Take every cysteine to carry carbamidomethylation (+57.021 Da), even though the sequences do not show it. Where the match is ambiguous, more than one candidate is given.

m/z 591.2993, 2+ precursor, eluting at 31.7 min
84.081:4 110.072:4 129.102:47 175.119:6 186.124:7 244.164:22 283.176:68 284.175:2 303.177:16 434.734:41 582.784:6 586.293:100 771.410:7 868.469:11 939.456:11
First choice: (-17.03)-QTTPGKPGEQR
Assignment confidence: 99%
Modified residues: cyclisation to pyroglutamate on the N-terminus | Monoisotopic mass: 1180.5836 Da | Error: +0.3 ppm | Share of listed intensity explained: 76% | Protein: GTPase Obg (obg, Q88Q08) | Residues: 140-150 | Protein's organism: Pseudomonas putida | Measured neutral mass: 1180.584 Da | Residues whose order the peaks leave open: Q1-T3, G5-K6, P7-E9
Ion assignments:
84.08: imm. K-NH3
175.12: y1
186.12: int. GK
283.18: int. PGK
303.18: y2
434.73: y8²⁺
582.78: prec-NH3²⁺
586.29: y5
771.41: y7
868.47: y8

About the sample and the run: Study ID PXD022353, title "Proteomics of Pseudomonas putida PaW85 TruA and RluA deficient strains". The sample analysed here came from Pseudomonas putida KT2440. Recorded for this sample: strain: PaW85 (KT2440 isogenic); material: whole cells; genotype: truA deletion; medium: M9 glucose + casamino acids; time: mid-log phase. Protease: trypsin. Source instrument: LTQ Orbitrap XL.